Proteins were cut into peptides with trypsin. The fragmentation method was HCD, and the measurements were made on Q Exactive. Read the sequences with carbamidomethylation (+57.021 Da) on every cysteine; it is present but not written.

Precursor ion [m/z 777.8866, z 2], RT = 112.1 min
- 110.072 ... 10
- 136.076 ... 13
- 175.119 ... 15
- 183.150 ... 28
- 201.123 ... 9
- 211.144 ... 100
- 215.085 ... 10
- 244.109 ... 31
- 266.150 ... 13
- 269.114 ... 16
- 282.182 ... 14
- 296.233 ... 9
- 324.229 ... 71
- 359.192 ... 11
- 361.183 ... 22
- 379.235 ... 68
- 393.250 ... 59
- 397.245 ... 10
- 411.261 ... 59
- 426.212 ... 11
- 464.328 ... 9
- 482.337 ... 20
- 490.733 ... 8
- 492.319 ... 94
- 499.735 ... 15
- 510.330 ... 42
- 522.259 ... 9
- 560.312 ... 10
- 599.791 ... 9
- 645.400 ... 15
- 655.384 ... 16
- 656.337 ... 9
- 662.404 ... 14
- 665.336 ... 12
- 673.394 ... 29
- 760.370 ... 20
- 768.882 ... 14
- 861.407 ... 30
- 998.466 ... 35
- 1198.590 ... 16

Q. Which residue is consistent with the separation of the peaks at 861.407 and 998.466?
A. The residue matching the gap of 137.059 is histidine (H), residue mass 137.059.

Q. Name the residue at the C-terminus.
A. The residue is arginine (R).

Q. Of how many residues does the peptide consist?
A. The peptide has 14 residues.

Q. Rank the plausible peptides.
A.
- GWLSLHTGNLDGER, probability 99%

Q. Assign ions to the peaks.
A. y9 (998.47), b2 (244.11), y8 (861.41), y3 (361.18), y11 (1198.59), y1 (175.12), y9++ (499.74), precursor-H2O++ (768.88), b4-H2O (426.21), immonium H (110.07), y11++ (599.79), y12++ (656.34), y9-H2O++ (490.73)

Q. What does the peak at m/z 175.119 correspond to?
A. At m/z 175.119 the ion is y1, which denotes the last residue (R), charge 1+.

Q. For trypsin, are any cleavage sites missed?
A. Missed cleavages: none.

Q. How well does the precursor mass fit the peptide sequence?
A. Theory gives m/z 777.8866; the error is then 0.0 ppm.